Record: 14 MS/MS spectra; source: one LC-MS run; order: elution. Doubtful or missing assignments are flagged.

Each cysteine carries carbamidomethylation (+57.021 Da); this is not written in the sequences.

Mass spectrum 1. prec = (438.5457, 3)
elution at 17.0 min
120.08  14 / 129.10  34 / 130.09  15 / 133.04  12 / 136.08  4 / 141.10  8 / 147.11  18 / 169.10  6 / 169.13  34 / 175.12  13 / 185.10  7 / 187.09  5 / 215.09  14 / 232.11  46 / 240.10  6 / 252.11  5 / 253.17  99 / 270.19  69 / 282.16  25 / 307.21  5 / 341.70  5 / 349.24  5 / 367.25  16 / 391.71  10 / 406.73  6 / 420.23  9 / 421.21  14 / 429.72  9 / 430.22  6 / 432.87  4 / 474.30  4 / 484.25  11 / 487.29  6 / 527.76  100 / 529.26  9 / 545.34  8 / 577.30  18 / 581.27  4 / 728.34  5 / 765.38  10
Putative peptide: CVSGQPRPPCR, probability 0.95
Fragment matches: y1 at 175.12, y4 at 529.26, y6++ at 391.71, y8++ at 484.25, y9++ at 527.76, y10++ at 577.30, y6-NH3 at 765.38, a1 at 133.04, a2 at 232.11, p-NH3+++ at 432.87

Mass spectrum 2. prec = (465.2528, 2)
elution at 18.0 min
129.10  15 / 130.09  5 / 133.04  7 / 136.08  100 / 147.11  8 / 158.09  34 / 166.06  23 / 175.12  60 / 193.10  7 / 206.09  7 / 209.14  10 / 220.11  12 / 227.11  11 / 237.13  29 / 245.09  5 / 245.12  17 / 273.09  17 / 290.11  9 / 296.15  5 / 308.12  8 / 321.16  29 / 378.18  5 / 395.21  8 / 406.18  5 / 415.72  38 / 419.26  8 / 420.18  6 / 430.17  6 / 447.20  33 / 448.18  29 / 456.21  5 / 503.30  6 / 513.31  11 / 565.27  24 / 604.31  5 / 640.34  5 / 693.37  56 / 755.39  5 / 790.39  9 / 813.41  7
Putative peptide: no peptide assigned

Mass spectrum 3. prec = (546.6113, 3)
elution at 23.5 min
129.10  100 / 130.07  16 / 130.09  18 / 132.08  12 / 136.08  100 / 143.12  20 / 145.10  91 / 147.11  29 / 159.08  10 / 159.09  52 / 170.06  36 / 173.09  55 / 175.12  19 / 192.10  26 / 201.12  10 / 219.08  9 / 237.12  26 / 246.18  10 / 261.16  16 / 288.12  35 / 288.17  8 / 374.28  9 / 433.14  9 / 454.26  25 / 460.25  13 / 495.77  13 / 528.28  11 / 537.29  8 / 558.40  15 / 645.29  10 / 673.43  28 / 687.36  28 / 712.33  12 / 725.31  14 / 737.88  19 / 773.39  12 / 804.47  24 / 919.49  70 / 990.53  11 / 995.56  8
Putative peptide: YTGASYYKDSLKNK, probability 0.90
Fragment matches: y1 at 147.11, y2 at 261.16, y8 at 995.56, y12++ at 687.36, y13++ at 737.88, y1-H2O at 129.10, y1-NH3 at 130.09, a2 at 237.12, immonium Y at 136.08

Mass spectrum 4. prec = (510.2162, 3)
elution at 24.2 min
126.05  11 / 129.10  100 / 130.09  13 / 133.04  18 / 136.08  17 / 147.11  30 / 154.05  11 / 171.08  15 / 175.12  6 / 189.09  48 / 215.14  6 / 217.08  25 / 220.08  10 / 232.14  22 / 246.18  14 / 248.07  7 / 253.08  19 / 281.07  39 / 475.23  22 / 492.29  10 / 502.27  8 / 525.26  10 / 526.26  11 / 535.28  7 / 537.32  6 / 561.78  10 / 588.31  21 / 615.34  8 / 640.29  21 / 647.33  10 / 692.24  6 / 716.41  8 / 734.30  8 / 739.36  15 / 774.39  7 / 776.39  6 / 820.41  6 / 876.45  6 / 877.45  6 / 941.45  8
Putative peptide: no peptide assigned

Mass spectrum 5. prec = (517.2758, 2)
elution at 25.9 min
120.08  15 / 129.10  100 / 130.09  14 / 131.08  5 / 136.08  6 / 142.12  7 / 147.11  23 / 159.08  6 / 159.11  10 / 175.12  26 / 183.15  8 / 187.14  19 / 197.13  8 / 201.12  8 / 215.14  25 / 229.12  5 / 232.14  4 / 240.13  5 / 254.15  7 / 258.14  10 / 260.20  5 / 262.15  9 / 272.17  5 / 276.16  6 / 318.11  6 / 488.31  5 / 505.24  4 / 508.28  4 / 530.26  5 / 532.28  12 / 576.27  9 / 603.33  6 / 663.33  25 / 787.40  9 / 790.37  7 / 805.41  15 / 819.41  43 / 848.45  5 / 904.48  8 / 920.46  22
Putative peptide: ITGVMTQGAR, probability 0.90
Fragment matches: y1 at 175.12, y5 at 532.28, y6 at 663.33, y8 at 819.41, y9 at 920.46, b2 at 215.14, b2-H2O at 197.13, b3-H2O at 254.15, a2 at 187.14, p-H2O++ at 508.28, internal-TGV-H2O at 240.13, internal-TGV at 258.14

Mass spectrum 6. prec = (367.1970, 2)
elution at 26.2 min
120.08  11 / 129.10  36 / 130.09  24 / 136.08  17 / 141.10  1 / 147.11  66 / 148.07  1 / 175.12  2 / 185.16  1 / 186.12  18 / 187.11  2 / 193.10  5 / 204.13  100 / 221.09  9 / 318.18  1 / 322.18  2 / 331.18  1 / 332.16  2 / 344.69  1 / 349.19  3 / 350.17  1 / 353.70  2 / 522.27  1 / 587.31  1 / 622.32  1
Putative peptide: no confident match

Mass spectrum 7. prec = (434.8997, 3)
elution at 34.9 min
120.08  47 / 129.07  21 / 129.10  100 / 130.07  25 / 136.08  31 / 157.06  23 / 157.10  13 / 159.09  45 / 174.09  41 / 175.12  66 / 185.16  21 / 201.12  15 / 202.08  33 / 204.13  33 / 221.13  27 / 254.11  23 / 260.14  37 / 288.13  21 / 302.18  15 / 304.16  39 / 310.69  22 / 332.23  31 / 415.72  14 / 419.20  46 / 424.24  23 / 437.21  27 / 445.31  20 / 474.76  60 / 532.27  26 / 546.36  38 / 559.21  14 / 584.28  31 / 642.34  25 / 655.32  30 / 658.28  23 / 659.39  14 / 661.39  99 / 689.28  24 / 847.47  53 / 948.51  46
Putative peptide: KKEYVAFFDR, probability 0.90
Fragment matches: y1 at 175.12, y3 at 437.21, y4 at 584.28, y5 at 655.32, b2++ at 129.10, b4-NH3 at 532.27, immonium F at 120.08, immonium Y at 136.08
Probable co-eluting peptide: NSGVTWDTLKGK [z=3] - b2 at 202.08, y2 at 204.13, y3 at 332.23, y4 at 445.31, y5 at 546.36, y6 at 661.39, y7 at 847.47, y8 at 948.51

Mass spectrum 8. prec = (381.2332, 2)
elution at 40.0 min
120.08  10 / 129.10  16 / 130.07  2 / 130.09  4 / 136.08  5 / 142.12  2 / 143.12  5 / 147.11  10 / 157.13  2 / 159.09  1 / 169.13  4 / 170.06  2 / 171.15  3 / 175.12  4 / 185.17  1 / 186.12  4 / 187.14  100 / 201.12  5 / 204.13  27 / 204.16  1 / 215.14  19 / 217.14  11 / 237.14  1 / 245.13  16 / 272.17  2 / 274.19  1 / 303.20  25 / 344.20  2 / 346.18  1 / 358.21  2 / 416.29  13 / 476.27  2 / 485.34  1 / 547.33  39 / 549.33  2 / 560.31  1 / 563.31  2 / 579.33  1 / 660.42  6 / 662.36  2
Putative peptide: TLMLVGK, probability 0.95
Fragment matches: y1 at 147.11, y2 at 204.13, y3 at 303.20, y4 at 416.29, y5 at 547.33, y6 at 660.42, b2 at 215.14, b3 at 346.18, y1-H2O at 129.10, y1-NH3 at 130.09, y2-H2O at 186.12, a2 at 187.14, internal-LM-CO at 217.14, internal-LM at 245.13, internal-MLV at 344.20, internal-LML at 358.21

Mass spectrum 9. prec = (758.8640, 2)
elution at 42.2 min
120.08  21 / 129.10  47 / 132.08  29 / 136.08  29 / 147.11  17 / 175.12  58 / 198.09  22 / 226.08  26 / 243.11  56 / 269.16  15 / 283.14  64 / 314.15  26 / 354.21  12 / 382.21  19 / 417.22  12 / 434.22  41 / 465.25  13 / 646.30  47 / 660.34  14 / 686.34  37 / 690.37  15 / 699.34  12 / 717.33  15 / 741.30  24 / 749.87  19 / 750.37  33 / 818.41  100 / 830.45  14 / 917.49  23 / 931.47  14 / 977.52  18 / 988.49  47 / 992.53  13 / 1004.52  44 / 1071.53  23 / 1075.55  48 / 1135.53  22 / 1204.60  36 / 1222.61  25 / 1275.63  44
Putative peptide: unidentified
Some peaks fit a peptide that may have been co-isolated: NQAEASVGAGEVVMR [z=2] - y1 at 175.12, b2 at 243.11, b3 at 314.15, y9 at 917.49, y10 at 1004.52, y11 at 1075.55, y12 at 1204.60, y13 at 1275.63

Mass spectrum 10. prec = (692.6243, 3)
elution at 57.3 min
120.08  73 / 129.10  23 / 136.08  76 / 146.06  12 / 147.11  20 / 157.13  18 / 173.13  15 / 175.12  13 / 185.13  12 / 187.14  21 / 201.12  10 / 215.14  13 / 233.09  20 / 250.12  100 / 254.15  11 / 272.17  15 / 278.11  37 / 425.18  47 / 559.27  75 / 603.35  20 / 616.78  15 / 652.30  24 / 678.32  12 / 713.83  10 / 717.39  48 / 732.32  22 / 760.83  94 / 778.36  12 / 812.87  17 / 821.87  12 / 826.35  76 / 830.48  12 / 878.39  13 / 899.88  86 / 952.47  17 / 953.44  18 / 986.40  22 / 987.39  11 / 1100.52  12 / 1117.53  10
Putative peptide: no confident match

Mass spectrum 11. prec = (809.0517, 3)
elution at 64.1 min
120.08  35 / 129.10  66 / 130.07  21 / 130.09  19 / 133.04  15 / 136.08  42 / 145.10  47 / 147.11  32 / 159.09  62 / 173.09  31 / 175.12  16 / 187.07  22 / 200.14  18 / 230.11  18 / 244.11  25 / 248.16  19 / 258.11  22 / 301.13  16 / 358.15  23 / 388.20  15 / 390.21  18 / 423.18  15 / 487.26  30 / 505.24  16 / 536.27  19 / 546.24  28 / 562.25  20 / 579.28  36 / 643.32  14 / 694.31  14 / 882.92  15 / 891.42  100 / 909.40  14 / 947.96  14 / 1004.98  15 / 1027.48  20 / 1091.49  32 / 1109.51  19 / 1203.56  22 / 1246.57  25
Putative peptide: no peptide assigned

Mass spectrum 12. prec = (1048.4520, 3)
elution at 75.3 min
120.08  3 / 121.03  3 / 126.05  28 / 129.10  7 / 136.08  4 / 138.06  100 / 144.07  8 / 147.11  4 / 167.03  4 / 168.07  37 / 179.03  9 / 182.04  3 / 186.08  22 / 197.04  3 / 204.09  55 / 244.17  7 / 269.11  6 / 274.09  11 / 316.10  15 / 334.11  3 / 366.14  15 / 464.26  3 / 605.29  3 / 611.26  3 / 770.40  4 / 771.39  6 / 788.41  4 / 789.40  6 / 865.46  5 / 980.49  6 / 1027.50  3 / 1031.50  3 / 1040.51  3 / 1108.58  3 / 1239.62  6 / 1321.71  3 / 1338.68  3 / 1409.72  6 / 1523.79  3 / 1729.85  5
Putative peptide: not identified

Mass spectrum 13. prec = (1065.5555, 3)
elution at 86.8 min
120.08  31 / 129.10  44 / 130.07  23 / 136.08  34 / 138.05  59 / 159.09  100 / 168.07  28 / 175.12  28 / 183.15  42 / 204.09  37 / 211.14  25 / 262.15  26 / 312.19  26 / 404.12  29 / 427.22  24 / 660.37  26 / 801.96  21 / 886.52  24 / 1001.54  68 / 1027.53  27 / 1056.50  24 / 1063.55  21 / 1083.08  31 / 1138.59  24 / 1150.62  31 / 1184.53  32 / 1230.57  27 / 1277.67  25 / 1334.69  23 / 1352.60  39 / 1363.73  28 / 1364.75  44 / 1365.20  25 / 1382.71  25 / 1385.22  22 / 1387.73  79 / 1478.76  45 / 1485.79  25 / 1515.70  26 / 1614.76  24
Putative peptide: unknown

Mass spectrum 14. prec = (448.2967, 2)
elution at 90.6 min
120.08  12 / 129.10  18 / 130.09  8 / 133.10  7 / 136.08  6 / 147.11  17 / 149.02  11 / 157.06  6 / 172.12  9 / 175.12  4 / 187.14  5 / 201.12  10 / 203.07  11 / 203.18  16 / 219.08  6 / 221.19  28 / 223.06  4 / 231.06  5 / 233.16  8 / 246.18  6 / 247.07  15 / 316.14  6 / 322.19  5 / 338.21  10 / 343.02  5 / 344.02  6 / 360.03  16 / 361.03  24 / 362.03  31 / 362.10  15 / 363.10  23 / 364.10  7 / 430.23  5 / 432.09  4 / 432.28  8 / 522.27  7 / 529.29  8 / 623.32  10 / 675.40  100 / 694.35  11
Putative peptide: no peptide assigned

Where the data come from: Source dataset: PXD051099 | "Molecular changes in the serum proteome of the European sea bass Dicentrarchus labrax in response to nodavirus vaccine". The sample analysed here came from Dicentrarchus labrax. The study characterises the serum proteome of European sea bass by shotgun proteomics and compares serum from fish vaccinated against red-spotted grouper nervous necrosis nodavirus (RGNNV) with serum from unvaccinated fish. Experimental condition: material: blood serum. Protease: trypsin. Mass spectrometer used: Orbitrap Exploris 480.